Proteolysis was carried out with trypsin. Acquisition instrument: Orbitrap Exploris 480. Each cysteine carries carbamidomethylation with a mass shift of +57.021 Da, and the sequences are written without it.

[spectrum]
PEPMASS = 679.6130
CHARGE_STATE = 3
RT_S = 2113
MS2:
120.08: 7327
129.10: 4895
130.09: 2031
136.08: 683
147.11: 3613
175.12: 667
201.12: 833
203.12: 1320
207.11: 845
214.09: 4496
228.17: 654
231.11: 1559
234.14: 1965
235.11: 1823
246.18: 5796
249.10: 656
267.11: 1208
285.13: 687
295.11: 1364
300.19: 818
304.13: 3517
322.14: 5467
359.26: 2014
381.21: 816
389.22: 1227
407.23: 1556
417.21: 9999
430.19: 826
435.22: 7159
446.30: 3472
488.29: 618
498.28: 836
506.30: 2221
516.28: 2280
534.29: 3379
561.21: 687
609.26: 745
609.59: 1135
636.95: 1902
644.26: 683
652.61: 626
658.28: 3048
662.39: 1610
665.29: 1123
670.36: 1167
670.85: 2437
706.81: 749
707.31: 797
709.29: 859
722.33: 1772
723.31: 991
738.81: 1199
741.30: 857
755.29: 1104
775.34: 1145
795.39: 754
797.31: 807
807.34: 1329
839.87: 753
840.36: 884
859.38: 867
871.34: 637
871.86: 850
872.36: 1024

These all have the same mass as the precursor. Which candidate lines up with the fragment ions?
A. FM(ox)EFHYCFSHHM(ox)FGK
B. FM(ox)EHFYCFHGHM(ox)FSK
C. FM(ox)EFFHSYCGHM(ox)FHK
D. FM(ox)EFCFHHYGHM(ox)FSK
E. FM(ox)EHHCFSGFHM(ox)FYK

FM(ox)EHFYCFHGHM(ox)FSK, labeled B. Ion types: b and y; matched: 8 for A, 13 for B, 4 for C, 8 for D and 6 for E.

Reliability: 99%
Peak annotations: 147.11 is y1, 234.14 is y2, 381.21 is y3, 722.33 is y6, 859.38 is y7, 430.19 is y7++, 738.81 is y11++, 807.34 is y12++, 871.86 is y13++, 295.11 is b2, 561.21 is b4, 871.34 is b6, 755.29 is b11++, 129.10 is y1-H2O, 130.09 is y1-NH3, 795.39 is y7-CH4SO, 706.81 is y11-CH4SO++, 775.34 is y12-CH4SO++, 839.87 is y13-CH4SO++, 231.11 is b2-CH4SO, 658.28 is prec-CH4SO+++, 120.08 is F immonium, 136.08 is Y immonium, 707.31 is y11-CH4SO++ isotope, 872.36 is y13++ isotope